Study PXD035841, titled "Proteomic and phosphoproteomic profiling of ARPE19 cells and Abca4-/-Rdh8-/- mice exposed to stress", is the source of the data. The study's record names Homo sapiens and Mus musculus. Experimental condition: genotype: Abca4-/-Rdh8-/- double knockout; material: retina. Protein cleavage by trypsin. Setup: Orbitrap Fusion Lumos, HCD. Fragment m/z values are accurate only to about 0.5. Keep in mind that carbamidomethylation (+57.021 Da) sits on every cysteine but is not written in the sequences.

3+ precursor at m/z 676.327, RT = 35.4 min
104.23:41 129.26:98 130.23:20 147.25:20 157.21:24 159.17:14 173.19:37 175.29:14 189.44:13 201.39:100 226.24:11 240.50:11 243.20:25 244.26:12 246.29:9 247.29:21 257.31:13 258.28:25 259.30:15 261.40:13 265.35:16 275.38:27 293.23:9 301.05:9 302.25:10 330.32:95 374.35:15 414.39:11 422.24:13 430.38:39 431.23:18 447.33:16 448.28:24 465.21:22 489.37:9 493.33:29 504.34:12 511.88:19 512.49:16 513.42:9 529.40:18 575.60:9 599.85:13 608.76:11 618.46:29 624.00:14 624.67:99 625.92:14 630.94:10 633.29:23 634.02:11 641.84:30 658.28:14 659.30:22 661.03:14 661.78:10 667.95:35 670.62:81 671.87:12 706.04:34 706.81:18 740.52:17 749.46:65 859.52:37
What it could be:
- GVMGGQSAGPQ(deam)HTEAETIQK | likely, 65%
Measured neutral mass: 2025.959 Da
Peak annotations:
- y1, 147.25
- y2, 275.38
- y4, 489.37
- y5, 618.46
- y11(2+), 641.84
- y13(2+), 706.04
- y14(2+), 749.46
- y18(3+), 624.67
- b2, 157.21
- y2-18, 257.31
- y2-17, 258.28
- a2 or y1-18, 129.26
- imm. M, 104.23